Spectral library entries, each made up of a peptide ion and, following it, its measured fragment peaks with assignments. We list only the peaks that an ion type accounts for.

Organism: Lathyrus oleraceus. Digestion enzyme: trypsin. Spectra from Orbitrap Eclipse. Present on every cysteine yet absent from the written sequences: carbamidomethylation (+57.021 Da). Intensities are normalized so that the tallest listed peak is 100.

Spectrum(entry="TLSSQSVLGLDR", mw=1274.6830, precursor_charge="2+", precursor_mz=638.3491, ions=[
    (101.071, 5, "Imm-Q"),
    (173.128, 2, "int. LS-CO"),
    (175.071, 2, "int. SS"),
    (175.119, 14, "y1"),
    (187.144, 100, "a2"),
    (197.128, 5, "b2-H2O"),
    (201.123, 2, "int. LS"),
    (215.139, 33, "b2"),
    (216.098, 4, "int. SQ"),
    (284.161, 4, "b3-H2O"),
    (285.119, 3, "int. SSQ-H2O"),
    (290.147, 5, "y2"),
    (302.172, 7, "b3"),
    (303.131, 3, "int. SSQ"),
    (371.192, 4, "b4-H2O"),
    (390.163, 2, "int. SSQS"),
    (403.229, 3, "y3"),
    (435.250, 4, "y8-H2O(2+)"),
    (443.226, 2, "y4-NH3"),
    (460.252, 28, "y4"),
    (478.763, 2, "y9-H2O(2+)"),
    (499.252, 4, "b5-H2O"),
    (522.278, 2, "y10-H2O(2+)"),
    (573.336, 34, "y5"),
    (629.340, 4, "p-H2O(2+)"),
    (672.404, 17, "y6"),
    (759.437, 52, "y7"),
    (869.485, 2, "y8-H2O"),
    (870.467, 6, "y8-NH3"),
    (887.495, 21, "y8"),
    (956.517, 2, "y9-H2O"),
    (974.525, 31, "y9"),
    (1043.547, 5, "y10-H2O"),
    (1044.534, 5, "y10-NH3"),
    (1061.557, 94, "y10")
])
ID confidence: 0.99

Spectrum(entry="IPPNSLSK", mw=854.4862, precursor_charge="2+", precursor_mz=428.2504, ions=[
    (84.081, 100, "Imm-K-NH3"),
    (86.096, 64, "Imm-L/I"),
    (129.102, 69, "y1-H2O"),
    (130.086, 69, "y1-NH3"),
    (147.113, 74, "y1"),
    (216.135, 5, "y2-H2O"),
    (234.145, 24, "y2"),
    (347.229, 5, "y3"),
    (419.246, 8, "p-H2O(2+)"),
    (422.240, 34, "b4"),
    (434.261, 10, "y4"),
    (481.276, 6, "a5"),
    (491.261, 25, "b5-H2O"),
    (509.272, 18, "b5"),
    (596.304, 25, "int. PPNSLS"),
    (681.392, 31, "a7"),
    (691.377, 29, "b7-H2O"),
    (709.386, 9, "b7")
])
ID confidence: 0.95

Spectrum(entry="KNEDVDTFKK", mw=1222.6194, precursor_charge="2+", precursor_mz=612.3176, ions=[
    (101.107, 2, "a1"),
    (120.080, 6, "Imm-F"),
    (129.102, 100, "y1-H2O"),
    (130.086, 12, "y1-NH3"),
    (147.112, 20, "y1"),
    (226.119, 10, "b2-NH3"),
    (243.145, 7, "b2"),
    (244.093, 4, "int. NE"),
    (257.197, 5, "y2-H2O"),
    (275.208, 17, "y2"),
    (276.170, 9, "int. FK"),
    (354.177, 3, "b3-H2O"),
    (355.162, 3, "b3-NH3"),
    (359.120, 5, "int. NED"),
    (372.188, 5, "b3"),
    (422.277, 8, "y3"),
    (470.191, 4, "b4-NH3"),
    (487.215, 9, "b4"),
    (523.325, 25, "y4"),
    (539.759, 3, "y9-NH3(2+)"),
    (548.270, 12, "y9(2+)"),
    (569.259, 3, "b5-NH3"),
    (586.284, 7, "b5"),
    (603.312, 18, "p-H2O(2+)"),
    (603.805, 43, "p-NH3(2+)"),
    (638.353, 11, "y5"),
    (684.283, 5, "b6-NH3"),
    (701.311, 19, "b6"),
    (737.420, 17, "y6"),
    (784.350, 4, "b7-H2O"),
    (785.330, 2, "b7-NH3"),
    (802.360, 7, "b7"),
    (852.448, 19, "y7"),
    (921.430, 5, "a8"),
    (931.416, 10, "b8-H2O"),
    (932.402, 5, "b8-NH3"),
    (949.427, 22, "b8"),
    (963.475, 4, "y8-H2O"),
    (981.490, 27, "y8"),
    (1060.496, 2, "b9-NH3"),
    (1077.522, 16, "b9"),
    (1078.506, 7, "y9-NH3"),
    (1095.533, 53, "y9")
])
ID confidence: 0.99

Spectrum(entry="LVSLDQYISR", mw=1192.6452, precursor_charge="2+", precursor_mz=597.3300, ions=[
    (86.096, 14, "Imm-L/I"),
    (136.076, 4, "Imm-Y"),
    (173.129, 8, "int. SL-CO"),
    (175.119, 7, "y1"),
    (185.165, 51, "a2"),
    (187.108, 2, "int. VS"),
    (201.124, 3, "int. SL"),
    (213.160, 14, "b2"),
    (244.093, 2, "int. DQ"),
    (245.127, 2, "y2-NH3"),
    (262.152, 6, "y2"),
    (282.182, 5, "b3-H2O"),
    (300.193, 5, "b3"),
    (316.151, 2, "int. SLD"),
    (375.237, 4, "y3"),
    (521.272, 2, "y4-NH3"),
    (538.300, 8, "y4"),
    (649.332, 2, "y5-NH3"),
    (666.359, 23, "y5"),
    (764.366, 2, "y6-NH3"),
    (781.386, 30, "y6"),
    (894.469, 13, "y7"),
    (963.493, 2, "y8-H2O"),
    (981.501, 100, "y8"),
    (1080.569, 5, "y9")
])
ID confidence: 0.99

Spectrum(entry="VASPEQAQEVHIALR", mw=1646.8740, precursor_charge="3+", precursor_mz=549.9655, ions=[
    (110.071, 7, "Imm-H"),
    (143.118, 38, "a2"),
    (157.097, 12, "int. SP-CO"),
    (159.076, 6, "int. AS"),
    (171.113, 34, "b2"),
    (175.119, 12, "y1"),
    (185.092, 8, "int. SP"),
    (199.108, 14, "int. PE-CO"),
    (227.102, 19, "int. PE"),
    (258.145, 16, "b3"),
    (288.203, 6, "y2"),
    (296.124, 14, "int. SPE-H2O"),
    (305.195, 15, "y5(2+)"),
    (314.135, 8, "int. SPE"),
    (354.730, 8, "y6(2+)"),
    (355.161, 20, "int. PEQ"),
    (359.240, 34, "y3"),
    (419.251, 6, "y7(2+)"),
    (426.198, 6, "int. PEQA"),
    (442.194, 6, "int. SPEQ"),
    (464.253, 100, "y12(3+)"),
    (472.324, 33, "y4"),
    (474.275, 6, "y8-H2O(2+)"),
    (474.768, 8, "y8-NH3(2+)"),
    (483.280, 7, "y8(2+)"),
    (493.264, 29, "y13(3+)"),
    (518.799, 28, "y9(2+)"),
    (573.823, 26, "y10-H2O(2+)"),
    (574.316, 37, "y10-NH3(2+)"),
    (582.828, 32, "y10(2+)"),
    (609.383, 51, "y5"),
    (638.344, 23, "y11-H2O(2+)"),
    (647.349, 30, "y11(2+)"),
    (683.299, 7, "int. PEQAQE"),
    (687.363, 11, "y12-NH3(2+)"),
    (695.875, 93, "y12(2+)"),
    (708.451, 28, "y6"),
    (739.392, 46, "y13(2+)"),
    (774.910, 10, "y14(2+)"),
    (837.492, 39, "y7"),
    (965.551, 39, "y8"),
    (1036.588, 45, "y9"),
    (1164.646, 18, "y10"),
    (1293.687, 9, "y11")
])
ID confidence: 0.99

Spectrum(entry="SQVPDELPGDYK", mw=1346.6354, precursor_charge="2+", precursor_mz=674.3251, ions=[
    (129.102, 2, "y1-H2O"),
    (147.113, 2, "y1"),
    (185.092, 1, "int. PD-CO"),
    (188.103, 3, "a2"),
    (198.087, 2, "b2-H2O"),
    (199.072, 9, "b2-NH3"),
    (213.087, 4, "int. PD"),
    (216.098, 100, "b2"),
    (270.109, 4, "int. PGD"),
    (298.140, 2, "b3-NH3"),
    (310.177, 10, "y2"),
    (315.167, 17, "b3"),
    (342.130, 8, "int. PDE"),
    (383.194, 1, "int. LPGD"),
    (425.204, 1, "y3"),
    (433.173, 4, "int. PGDY"),
    (455.215, 11, "int. PDEL"),
    (482.225, 1, "y4"),
    (517.247, 19, "y9(2+)"),
    (552.266, 1, "int. PDELP"),
    (561.268, 5, "y5-H2O"),
    (566.781, 4, "y10(2+)"),
    (579.279, 63, "y5"),
    (692.363, 9, "y6"),
    (803.394, 2, "y7-H2O"),
    (821.405, 9, "y7"),
    (936.432, 8, "y8"),
    (1015.475, 3, "y9-H2O"),
    (1033.484, 96, "y9"),
    (1132.552, 10, "y10")
])
ID confidence: 0.99